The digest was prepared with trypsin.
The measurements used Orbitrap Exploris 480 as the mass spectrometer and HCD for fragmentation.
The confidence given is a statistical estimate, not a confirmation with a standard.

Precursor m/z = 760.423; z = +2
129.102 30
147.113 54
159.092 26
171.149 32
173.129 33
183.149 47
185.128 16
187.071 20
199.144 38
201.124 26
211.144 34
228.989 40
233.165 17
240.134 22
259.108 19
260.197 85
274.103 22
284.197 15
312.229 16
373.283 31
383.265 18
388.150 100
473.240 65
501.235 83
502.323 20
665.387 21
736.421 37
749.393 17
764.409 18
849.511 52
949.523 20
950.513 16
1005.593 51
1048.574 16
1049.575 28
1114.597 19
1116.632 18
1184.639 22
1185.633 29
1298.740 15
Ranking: unassigned
Observed mass: 1518.831 Da